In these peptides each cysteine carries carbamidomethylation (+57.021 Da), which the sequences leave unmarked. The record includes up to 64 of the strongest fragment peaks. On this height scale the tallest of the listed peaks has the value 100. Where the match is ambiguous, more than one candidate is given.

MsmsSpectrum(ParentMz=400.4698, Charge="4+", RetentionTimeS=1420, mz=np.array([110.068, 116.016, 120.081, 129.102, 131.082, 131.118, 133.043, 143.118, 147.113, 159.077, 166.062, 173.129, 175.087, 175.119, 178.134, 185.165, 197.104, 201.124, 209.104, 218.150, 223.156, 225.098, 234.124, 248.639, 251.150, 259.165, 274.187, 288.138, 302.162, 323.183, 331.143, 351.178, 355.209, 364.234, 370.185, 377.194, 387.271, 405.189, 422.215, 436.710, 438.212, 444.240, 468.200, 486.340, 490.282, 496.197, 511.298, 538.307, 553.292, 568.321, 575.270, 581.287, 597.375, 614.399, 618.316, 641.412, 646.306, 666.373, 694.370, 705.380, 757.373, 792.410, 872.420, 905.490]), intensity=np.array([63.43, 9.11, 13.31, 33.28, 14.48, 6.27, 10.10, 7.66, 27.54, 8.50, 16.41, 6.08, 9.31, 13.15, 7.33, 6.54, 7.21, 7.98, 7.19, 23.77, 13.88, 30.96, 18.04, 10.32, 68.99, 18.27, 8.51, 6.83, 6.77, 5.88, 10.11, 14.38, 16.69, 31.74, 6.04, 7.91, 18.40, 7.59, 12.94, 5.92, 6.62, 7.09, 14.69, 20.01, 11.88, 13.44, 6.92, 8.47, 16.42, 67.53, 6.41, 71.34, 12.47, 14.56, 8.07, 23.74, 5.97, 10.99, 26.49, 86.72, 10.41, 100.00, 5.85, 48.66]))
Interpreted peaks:
129.10 y1-H2O
133.04 Imm-C(cam)
147.11 y1
197.10 internal-SH-CO
201.12 y2-NH3
209.10 internal-HA
218.15 y2
223.16 a2
225.10 internal-SH
251.15 b2
331.14 internal-LCG
351.18 internal-HGGV
355.21 y3
364.23 b3
468.20 internal-HLCG
511.30 y5
538.31 y11++
553.29 a5
568.32 y6
581.29 b5
618.32 y12++
666.37 a6
694.37 b6
705.38 y7
792.41 y8
905.49 y9
Putative peptide: LHLCGLISHGGVHAK [almost certain, 99%]
Modified residues: only the fixed ones | Monoisotopic mass: 1597.8511 Da | Precursor error: -0.6 ppm | Cleavages seen: 12 of 14 | Residues the ladder does not order: L1-H2, G11-V12

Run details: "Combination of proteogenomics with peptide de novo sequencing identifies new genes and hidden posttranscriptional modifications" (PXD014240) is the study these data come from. Source species: Sordaria macrospora. The sample: strain: R19027 (wild type); genotype: wild type; genome: PRJNA391581; material: mycelium; time: 7 days; medium: BMM liquid medium; method: trypsin digestion, pH 8. Proteins were subjected to digestion with trypsin.